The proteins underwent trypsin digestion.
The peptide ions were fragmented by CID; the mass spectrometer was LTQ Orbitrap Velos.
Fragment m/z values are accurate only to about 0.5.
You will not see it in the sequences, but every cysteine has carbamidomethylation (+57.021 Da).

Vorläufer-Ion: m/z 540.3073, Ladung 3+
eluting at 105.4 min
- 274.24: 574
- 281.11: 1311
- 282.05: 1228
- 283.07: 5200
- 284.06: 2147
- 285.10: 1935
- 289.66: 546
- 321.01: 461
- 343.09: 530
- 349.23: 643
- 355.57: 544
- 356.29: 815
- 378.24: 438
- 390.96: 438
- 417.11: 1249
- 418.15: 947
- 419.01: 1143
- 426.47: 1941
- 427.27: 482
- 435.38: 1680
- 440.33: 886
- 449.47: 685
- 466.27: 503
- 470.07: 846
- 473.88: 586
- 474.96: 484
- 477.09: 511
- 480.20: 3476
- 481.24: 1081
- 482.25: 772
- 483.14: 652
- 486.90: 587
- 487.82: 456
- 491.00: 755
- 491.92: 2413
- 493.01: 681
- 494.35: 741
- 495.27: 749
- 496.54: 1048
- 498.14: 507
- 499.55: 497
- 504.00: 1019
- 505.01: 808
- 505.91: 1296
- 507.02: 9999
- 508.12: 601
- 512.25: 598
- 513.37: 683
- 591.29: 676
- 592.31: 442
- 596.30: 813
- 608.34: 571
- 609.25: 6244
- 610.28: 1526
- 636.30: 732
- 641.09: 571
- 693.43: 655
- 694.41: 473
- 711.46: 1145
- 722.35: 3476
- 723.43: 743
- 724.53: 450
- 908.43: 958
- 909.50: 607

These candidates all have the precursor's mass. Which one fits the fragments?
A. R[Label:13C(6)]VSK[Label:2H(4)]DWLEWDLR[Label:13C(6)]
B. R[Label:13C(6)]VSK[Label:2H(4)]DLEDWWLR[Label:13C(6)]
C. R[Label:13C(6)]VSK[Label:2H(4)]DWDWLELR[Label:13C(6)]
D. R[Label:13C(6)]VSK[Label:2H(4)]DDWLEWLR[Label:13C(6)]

R[Label:13C(6)]VSK[Label:2H(4)]DDWLEWLR[Label:13C(6)], candidate D. b and y ion matches: 7 for A, 9 for B, 8 for C and 12 for D.

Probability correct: 99%
Explained peaks: 480.20 is y3, 609.25 is y4, 722.35 is y5, 908.43 is y6, 512.25 is y7^2+, 349.23 is b3, 596.30 is b5, 356.29 is b6^2+, 505.91 is b8^2+, 591.29 is y4-18, 440.33 is b7-18^2+, 711.46 is b6 or b11-17^2+, 610.28 is y4 iso1, 723.43 is y5 iso1, 909.50 is y6 iso1